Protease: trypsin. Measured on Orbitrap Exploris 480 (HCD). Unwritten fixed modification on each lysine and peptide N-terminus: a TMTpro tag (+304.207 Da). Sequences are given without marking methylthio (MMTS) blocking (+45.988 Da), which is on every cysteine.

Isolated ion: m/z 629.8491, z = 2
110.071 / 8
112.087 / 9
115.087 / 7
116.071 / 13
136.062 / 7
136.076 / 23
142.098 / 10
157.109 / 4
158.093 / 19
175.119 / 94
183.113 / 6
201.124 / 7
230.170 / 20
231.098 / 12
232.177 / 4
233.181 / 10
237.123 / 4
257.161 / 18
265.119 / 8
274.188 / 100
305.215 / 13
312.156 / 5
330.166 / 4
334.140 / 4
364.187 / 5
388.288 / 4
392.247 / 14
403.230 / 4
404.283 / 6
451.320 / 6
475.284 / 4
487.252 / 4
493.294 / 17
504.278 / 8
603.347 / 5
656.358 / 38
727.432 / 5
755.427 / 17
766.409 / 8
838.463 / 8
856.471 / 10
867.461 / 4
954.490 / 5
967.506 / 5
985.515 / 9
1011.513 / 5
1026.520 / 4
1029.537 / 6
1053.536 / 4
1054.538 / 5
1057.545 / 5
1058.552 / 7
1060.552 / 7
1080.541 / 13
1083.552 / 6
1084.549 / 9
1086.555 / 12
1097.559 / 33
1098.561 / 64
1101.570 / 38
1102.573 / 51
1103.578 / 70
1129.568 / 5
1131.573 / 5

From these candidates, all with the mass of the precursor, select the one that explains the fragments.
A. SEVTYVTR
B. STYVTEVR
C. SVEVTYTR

Which one? B, STYVTEVR. Matched b and y ion counts: 3 for A, 13 for B and 3 for C.

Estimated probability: 0.99
Annotation:
m/z 112.087: Imm-R-NH3
m/z 136.076: Imm-Y
m/z 157.109: y1-H2O
m/z 158.093: y1-NH3
m/z 175.119: y1
m/z 183.113: internal VT-H2O
m/z 201.124: internal VT
m/z 231.098: internal TE
m/z 237.123: internal TY-CO
m/z 257.161: y2-NH3
m/z 265.119: internal TY
m/z 274.188: y2
m/z 305.215: tag ion
m/z 312.156: internal VTE-H2O
m/z 330.166: internal VTE
m/z 364.187: internal TYV
m/z 392.247: b1
m/z 403.230: y3
m/z 475.284: b2-H2O
m/z 487.252: y4-NH3
m/z 493.294: b2
m/z 504.278: y4
m/z 603.347: y5
m/z 656.358: b3
m/z 727.432: a4
m/z 755.427: b4
m/z 766.409: y6
m/z 838.463: b5-H2O
m/z 856.471: b5
m/z 867.461: y7
m/z 967.506: b6-H2O
m/z 985.515: b6